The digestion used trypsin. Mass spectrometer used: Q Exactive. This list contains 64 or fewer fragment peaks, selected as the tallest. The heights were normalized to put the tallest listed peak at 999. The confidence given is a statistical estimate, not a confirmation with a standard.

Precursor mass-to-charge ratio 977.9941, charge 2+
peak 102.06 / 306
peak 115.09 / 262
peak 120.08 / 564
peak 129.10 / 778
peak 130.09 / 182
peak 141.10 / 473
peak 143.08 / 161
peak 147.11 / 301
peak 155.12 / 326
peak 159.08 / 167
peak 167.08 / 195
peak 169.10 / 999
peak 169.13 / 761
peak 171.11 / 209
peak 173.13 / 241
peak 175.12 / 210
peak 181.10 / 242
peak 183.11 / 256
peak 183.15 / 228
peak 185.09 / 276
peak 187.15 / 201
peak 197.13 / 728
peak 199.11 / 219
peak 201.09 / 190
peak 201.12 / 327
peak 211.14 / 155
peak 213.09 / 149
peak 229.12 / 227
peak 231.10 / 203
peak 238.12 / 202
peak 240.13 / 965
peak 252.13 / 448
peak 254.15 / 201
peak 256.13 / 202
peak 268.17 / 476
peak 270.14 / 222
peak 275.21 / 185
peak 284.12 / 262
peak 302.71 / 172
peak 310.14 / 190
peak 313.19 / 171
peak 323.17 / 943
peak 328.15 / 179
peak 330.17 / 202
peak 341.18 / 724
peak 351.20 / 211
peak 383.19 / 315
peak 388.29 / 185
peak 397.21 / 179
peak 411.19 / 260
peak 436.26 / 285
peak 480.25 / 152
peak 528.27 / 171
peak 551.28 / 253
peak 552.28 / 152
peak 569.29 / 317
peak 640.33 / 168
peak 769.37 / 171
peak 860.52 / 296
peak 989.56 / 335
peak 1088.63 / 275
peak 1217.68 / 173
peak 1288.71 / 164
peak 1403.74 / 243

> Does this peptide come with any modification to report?
Yep: phosphorylation on S1.

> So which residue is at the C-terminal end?
Lysine (K)

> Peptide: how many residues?
It has 18 residues.

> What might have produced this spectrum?
#1 S[+79.9663]IGTIDAEVESTGNILKK - 90%
#2 SIGT[+79.9663]IDAEVESTGNILKK - 10%
Same sequence; the site is what is uncertain.

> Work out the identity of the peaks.
102.06 E immonium
129.10 y1-H2O+
130.09 y1-NH3+
147.11 y1+
183.11 b2-H3PO4+
240.13 b3-H3PO4+
275.21 y2+
330.17 int TID
341.18 b4-H3PO4+
388.29 y3+
569.29 b6-H3PO4+
640.33 b7-H3PO4+
769.37 b8-H3PO4+
860.52 y8+
989.56 y9+
1088.63 y10+
1217.68 y11+
1288.71 y12+
1403.74 y13+

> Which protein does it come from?
C2H2-type domain-containing protein (NCU09252, Q7SF58), residues 432 to 449.

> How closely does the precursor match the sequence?
By calculation the m/z is 977.9903, which means an error of +3.9 ppm.